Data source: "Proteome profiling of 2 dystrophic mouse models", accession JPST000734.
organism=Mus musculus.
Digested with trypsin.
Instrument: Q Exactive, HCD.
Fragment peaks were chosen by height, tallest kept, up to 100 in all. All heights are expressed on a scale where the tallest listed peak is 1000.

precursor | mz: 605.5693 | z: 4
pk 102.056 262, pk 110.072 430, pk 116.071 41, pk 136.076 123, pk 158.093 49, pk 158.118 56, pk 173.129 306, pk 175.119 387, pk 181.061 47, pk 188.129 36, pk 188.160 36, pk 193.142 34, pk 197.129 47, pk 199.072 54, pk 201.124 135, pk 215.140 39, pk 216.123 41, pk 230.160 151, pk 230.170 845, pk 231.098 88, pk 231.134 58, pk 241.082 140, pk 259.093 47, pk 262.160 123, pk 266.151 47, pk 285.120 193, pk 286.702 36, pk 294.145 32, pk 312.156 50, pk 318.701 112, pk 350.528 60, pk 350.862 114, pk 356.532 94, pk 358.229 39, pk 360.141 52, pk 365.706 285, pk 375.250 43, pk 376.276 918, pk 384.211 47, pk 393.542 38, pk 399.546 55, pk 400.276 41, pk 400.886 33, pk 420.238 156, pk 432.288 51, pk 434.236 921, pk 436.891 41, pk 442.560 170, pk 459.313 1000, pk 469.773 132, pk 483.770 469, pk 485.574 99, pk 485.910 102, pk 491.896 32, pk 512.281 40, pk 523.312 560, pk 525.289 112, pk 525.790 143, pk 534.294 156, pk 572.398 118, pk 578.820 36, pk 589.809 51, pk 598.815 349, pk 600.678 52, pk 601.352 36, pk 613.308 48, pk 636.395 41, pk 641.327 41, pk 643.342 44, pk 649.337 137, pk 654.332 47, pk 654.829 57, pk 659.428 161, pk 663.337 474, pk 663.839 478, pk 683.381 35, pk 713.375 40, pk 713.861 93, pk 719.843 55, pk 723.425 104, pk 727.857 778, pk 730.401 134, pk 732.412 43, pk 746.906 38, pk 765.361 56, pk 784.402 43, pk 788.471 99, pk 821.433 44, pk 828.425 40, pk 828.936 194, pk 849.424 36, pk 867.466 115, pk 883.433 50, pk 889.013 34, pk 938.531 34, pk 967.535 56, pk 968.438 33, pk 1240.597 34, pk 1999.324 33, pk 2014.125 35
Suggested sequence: [+229.1629]-RASGEHVTEEEIESLM[+15.9949]K[+229.1629], almost certain, 99%
Calculated mass: 2418.2466 Da | Share of listed intensity explained: 76% | Cleavages seen: 12 of 16 | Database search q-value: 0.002 | Protein: Troponin C, skeletal muscle (Tnnc2, P20801) | Position in protein: 121-137 | Measured neutral mass: 2418.248 Da
Marked peaks: E immonium 102.056 | H immonium 110.072 | int VT-CO 173.129 | int VT 201.124 | y2-CH4SO 2+ 230.160 | intact tag 230.170 | int TE 231.098 | int EE-H2O 241.082 | int EE 259.093 | y2 2+ 262.160 | y3-CH4SO 2+ 286.702 | y3 2+ 318.701 | b8 3+ 356.532 | int TEE 360.141 | b5 2+ 365.706 | y1 376.276 | b9 3+ 399.546 | b6 2+ 434.236 | b10 3+ 442.560 | y2-CH4SO 459.313 | b7 2+ 483.770 | b11 3+ 485.574 | b11 3+ M+1 485.910 | y2 523.312 | b8-H2O 2+ 525.289 | b8-H2O 2+ M+1 525.790 | b8 2+ 534.294 | y3-CH4SO 572.398 | b9-H2O 2+ 589.809 | b9 2+ 598.815 | y3 636.395 | b10-H2O 2+ 654.332 | b10-NH3 2+ 654.829 | y4-CH4SO 659.428 | b10 2+ 663.337 | b10 2+ M+1 663.839 | b5-NH3 713.375 | y4 723.425 | b11 2+ 727.857 | b5 730.401 | b12 2+ 784.402 | y5-CH4SO 788.471 | b6 867.466 | b14-H2O 2+ 883.433